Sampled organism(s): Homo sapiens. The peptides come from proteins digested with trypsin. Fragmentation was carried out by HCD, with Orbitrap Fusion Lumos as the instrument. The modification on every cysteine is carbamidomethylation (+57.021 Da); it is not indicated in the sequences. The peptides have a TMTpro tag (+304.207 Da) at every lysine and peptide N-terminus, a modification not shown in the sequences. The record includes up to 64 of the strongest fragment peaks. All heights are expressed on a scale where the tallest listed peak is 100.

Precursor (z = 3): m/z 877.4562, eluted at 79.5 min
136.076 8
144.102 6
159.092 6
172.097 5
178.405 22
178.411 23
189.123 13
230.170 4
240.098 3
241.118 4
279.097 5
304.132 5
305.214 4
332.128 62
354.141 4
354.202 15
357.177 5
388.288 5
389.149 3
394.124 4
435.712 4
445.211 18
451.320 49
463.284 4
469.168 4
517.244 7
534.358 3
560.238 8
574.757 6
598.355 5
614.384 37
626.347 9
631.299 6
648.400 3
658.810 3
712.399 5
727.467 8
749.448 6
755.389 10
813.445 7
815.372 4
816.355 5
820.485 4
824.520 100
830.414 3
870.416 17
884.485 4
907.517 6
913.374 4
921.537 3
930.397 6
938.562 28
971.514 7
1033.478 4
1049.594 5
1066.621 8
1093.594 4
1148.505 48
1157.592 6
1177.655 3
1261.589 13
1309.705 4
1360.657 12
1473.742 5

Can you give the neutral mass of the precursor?
Result 2629.347 Da; calc: (m/z − 1.00728) × 3.

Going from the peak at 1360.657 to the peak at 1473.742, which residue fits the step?
The gap comes to 113.085. The residue that fits is leucine or isoleucine (L/I), residue mass 113.084.

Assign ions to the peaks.
y1 = 451.320, y2 = 598.355, y3 = 712.399, y4 = 813.445, y5 = 884.485, y6 = 971.514, y7 = 1157.592, b2 = 463.284, b3 = 626.347, b4 = 755.389, b5 = 870.416, b6 = 1033.478, b7 = 1148.505, b8 = 1261.589, b9 = 1360.657, b10 = 1473.742, y2-CH4SO = 534.358, y3-CH4SO = 648.400, y4-CH4SO = 749.448, y5-CH4SO = 820.485, y6-CH4SO = 907.517, y7-CH4SO = 1093.594, int. DYD = 394.124, imm. Y = 136.076, imm. W = 159.092, whole tag = 305.214

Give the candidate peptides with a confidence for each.
SAYEDYDIVIWSATNM[+15.9949]K (probable, 90%)